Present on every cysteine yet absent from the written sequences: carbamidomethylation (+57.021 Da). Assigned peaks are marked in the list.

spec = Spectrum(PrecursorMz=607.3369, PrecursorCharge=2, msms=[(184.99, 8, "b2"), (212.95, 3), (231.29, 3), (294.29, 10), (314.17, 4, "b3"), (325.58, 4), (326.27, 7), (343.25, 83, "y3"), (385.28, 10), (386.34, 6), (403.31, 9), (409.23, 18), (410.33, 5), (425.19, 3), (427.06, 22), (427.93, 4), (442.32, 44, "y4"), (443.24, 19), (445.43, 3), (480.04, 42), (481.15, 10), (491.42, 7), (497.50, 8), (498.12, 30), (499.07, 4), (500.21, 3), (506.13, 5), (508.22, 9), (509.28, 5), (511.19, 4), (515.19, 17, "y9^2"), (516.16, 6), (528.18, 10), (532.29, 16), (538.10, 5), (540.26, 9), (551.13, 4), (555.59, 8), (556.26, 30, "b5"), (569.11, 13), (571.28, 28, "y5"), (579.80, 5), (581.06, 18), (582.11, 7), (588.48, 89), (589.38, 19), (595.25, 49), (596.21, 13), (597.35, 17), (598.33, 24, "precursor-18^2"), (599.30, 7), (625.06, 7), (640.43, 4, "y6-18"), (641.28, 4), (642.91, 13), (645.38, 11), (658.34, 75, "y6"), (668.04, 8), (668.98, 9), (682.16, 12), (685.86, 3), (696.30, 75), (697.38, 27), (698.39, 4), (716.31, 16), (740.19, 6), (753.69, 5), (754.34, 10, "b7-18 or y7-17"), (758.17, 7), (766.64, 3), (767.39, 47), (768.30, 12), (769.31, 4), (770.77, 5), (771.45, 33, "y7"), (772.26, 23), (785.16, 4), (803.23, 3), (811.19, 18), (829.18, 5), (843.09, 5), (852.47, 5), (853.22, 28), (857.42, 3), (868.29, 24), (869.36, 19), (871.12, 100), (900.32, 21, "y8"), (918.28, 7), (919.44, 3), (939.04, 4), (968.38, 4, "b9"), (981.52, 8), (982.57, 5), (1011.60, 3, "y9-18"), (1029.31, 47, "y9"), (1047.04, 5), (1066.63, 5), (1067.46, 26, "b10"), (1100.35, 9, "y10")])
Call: IAEELSEVPVK
Match confidence: secure, 99%
Competing matches: -
Molecular formula: C54H92N12O19
Calculated mass: 1212.6602 Da
Precursor error: -0.8 ppm
Cleavages seen: 10 of 10
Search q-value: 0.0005
Taxon: Oryza sativa
Measured neutral mass: 1212.659 Da

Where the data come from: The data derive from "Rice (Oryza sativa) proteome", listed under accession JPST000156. The specimen is from Oryza sativa. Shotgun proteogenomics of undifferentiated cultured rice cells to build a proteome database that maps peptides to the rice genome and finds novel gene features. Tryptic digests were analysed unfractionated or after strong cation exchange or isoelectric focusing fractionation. The sample: material: undifferentiated cultured cells; extract: tryptic digest; fraction: SCX fraction 1. Enzymatic digestion was performed using trypsin. Data acquired on LTQ Orbitrap. Fragment m/z values are accurate only to about 0.5.